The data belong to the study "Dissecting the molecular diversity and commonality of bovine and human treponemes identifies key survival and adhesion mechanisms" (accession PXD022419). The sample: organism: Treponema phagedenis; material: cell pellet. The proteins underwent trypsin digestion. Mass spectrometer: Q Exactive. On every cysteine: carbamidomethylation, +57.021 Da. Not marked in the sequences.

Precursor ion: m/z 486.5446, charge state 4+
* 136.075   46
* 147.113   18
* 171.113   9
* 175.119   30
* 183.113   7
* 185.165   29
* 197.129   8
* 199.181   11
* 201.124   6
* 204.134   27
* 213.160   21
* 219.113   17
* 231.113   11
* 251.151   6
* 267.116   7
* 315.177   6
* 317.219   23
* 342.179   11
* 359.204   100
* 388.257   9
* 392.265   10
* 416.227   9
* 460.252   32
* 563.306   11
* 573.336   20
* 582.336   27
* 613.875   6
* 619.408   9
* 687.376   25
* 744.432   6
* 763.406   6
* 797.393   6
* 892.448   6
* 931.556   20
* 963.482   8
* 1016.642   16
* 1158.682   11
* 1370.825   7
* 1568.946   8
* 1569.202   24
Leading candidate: VLLHRPGKELLNLTPSR
Estimated confidence: highly likely, 90%
Precursor mass error: +0.9 ppm; Matched intensity: 43%; Bond coverage: 7 of 16; Protein match: Arginine deiminase (arcA, A0AAE6IX00); Precursor neutral mass: 1942.149 Da; Residues whose order the peaks leave open: V1-L2, L3-R5, P6-L11, P15-S16
Annotation: 175.119: y1, 359.204: y3, 460.252: y4, 573.336: y5, 687.376: y6, 213.160: b2, 619.408: b5, 1370.825: b12, 342.179: y3-NH3, 185.165: a2, 251.151: LH internal